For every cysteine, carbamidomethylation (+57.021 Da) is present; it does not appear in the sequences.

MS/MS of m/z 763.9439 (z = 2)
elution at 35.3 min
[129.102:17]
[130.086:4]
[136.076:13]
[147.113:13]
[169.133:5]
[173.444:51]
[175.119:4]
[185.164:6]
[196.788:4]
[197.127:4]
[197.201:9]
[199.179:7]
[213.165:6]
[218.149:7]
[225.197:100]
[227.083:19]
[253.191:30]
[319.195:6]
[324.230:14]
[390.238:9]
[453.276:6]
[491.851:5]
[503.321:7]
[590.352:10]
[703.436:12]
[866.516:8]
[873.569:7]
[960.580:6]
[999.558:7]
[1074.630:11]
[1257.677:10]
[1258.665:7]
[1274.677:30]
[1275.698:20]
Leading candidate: [Delta:H(2)C(2)]-IIAENSGILSIAATK, 0.85
Modifications: an acetaldehyde adduct on the N-terminus; Monoisotopic mass: 1525.8716 Da; Precursor mass error: +1.1 ppm; Protein: threonine ammonia-lyase (ilvA, D5RDB3); Position in protein: 272-286; Taxon: Fusobacterium nucleatum; Measured neutral mass: 1525.873 Da; Residues the ladder does not order: I1-I2, S6-I8, A13-T14
Annotation: 147.113 [y1 +K], 319.195 [y3 +AT], 390.238 [y4 +A], 503.321 [y5 +I], 590.352 [y6 +S], 703.436 [y7 +L], 960.580 [y10 +SGI], 1074.630 [y11 +N], 1274.677 [y13 +AE], 253.191 [b2 +[Delta:H(2)C(2)]-II], 324.230 [b3 +A], 453.276 [b4 +E], 129.102 [y1-H2O], 130.086 [y1-NH3], 1257.677 [y13-NH3], 225.197 [a2]

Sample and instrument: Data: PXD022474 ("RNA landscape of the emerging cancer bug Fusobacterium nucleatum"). Species: Fusobacterium nucleatum subsp. nucleatum ATCC 23726. Sample conditions: strain: ATCC 23726. Digestion enzyme: trypsin. Instrument: Orbitrap Fusion (fragmentation by HCD).